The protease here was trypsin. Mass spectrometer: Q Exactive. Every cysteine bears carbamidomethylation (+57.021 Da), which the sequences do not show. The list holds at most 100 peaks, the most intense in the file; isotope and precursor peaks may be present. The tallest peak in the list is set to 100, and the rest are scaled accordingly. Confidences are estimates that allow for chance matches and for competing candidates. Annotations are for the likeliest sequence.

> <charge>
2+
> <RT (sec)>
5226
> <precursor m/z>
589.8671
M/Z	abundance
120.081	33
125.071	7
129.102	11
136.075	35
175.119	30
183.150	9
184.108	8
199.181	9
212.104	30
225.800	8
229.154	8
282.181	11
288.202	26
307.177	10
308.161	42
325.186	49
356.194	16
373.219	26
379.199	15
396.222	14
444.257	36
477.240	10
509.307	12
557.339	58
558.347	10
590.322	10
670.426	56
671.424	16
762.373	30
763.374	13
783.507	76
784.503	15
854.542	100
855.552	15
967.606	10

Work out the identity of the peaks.
175.12 (y1), 184.11 (a2), 212.10 (b2), 282.18 (internal PLA), 307.18 (b3-H2O), 308.16 (b3-NH3), 325.19 (b3), 356.19 (y3-NH3), 373.22 (y3), 379.20 (b4-NH3), 396.22 (b4), 444.26 (y4), 509.31 (b5), 557.34 (y5), 558.35 (y5 isotope), 670.43 (y6), 671.42 (y6 isotope), 783.51 (y7), 784.50 (y7 isotope), 854.54 (y8), 855.55 (y8 isotope)

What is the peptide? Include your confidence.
{"NPLALILAPTR": "confident, 99%"}

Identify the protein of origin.
Uncharacterized protein (LOC101259710, A0A3Q7J1X9), residues 185 to 195 (shared; other genes: 1).